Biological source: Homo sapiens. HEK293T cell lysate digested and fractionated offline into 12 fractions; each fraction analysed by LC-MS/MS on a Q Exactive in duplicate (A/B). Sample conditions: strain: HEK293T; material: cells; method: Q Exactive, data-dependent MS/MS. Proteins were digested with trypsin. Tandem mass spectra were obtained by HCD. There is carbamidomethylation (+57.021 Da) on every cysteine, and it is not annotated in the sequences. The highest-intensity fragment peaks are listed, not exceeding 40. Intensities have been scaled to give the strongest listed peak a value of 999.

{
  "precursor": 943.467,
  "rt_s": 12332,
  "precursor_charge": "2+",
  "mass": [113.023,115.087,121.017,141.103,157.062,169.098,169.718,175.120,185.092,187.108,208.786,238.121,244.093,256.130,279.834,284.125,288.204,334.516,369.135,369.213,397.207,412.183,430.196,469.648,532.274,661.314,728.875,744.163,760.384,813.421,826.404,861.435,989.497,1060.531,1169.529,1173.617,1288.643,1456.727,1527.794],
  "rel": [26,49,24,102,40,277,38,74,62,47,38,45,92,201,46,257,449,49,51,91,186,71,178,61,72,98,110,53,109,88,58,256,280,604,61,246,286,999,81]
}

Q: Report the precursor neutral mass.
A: By the relation M = (m/z − 1.00728) × 2, M is 1884.919 Da.

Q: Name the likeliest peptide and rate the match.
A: SSSPAPADIAQTVQ[Deamidated]EDLR
Estimated confidence: high

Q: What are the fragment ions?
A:
141.103  PA-CO internal
157.062  b2-H2O
169.098  PA internal
175.120  y1
185.092  SP internal
238.121  SPA-H2O internal
244.093  b3-H2O
256.130  SPA internal
284.125  PAD internal
288.204  y2
397.207  PADI internal
412.183  b5-H2O
430.196  b5
532.274  y4
661.314  y5
728.875  y13(2+)
760.384  y6
826.404  b9
861.435  y7
989.497  y8
1060.531  y9
1173.617  y10
1288.643  y11
1456.727  y13

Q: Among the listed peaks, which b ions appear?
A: b5 and b9.